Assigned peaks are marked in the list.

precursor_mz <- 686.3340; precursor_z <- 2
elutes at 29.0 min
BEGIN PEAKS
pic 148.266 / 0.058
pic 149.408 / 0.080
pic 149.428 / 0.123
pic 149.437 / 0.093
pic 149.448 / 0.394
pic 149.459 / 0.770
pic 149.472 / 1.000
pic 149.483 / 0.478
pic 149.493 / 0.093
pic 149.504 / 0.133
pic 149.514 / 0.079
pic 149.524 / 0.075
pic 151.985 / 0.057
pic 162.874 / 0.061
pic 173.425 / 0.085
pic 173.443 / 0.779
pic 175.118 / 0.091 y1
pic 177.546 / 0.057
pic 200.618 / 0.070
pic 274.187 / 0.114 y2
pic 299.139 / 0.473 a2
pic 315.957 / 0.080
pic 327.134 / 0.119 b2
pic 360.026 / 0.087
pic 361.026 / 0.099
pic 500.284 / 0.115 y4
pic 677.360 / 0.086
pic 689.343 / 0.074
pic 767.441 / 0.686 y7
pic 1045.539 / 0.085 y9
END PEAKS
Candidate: YYYDPGLPEVR [confident, 99%]
Modified residues: none; Precursor error: +2.0 ppm; Protein match: Cell surface protein cwp19 (cwp19, Q183K2); Residues: 163-173; Neutral mass: 1370.653 Da; Stretches of unproven order: Y3-D4, P5-L7, P8-E9

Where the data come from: The sample material stems from Clostridioides difficile 630. Digestion: trypsin. Acquisition: HCD on Orbitrap Fusion.